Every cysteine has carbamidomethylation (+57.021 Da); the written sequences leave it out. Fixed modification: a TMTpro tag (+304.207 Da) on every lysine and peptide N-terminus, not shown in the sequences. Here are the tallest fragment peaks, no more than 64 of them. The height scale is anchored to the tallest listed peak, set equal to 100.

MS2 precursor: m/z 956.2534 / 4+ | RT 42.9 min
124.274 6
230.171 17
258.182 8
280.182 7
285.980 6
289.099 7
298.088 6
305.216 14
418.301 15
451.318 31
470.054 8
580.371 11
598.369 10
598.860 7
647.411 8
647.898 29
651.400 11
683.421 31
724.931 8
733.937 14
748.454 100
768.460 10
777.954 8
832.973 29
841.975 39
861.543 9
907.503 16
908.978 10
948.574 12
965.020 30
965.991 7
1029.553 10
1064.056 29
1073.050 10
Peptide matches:
1. KVEETVATSEMDESLECAGAQSLPAEK 99%
Chemical formula: C143[13C]21H272N34[15N]6O58S2 | Mass error: +8.2 ppm | Intensity explained: 79% | Species: Mus musculus
Interpreted peaks:
124.274 6 unassigned
230.171 17 unassigned
258.182 8 unassigned
280.182 7 unassigned
285.980 6 unassigned
289.099 7 CAG internal
298.088 6 unassigned
305.216 14 cleaved tag
418.301 15 unassigned
451.318 31 y1
470.054 8 unassigned
580.371 11 y2
598.369 10 b5²⁺
598.860 7 unassigned
647.411 8 unassigned
647.898 29 b6²⁺
651.400 11 y3
683.421 31 b7²⁺
724.931 8 b8-H2O²⁺
733.937 14 b8²⁺
748.454 100 y4
768.460 10 b9-H2O²⁺
777.954 8 unassigned
832.973 29 b10-H2O²⁺
841.975 39 b10²⁺
861.543 9 y5
907.503 16 b11²⁺
908.978 10 unassigned
948.574 12 y6
965.020 30 b12²⁺
965.991 7 unassigned
1029.553 10 unassigned
1064.056 29 b14-H2O²⁺
1073.050 10 b14²⁺

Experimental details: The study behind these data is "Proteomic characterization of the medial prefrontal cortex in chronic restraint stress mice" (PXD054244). The sample originates from Mus musculus. The sample: material: medial prefrontal cortex. Enzymatic digestion was performed using trypsin. Spectra were acquired on Orbitrap Fusion Lumos.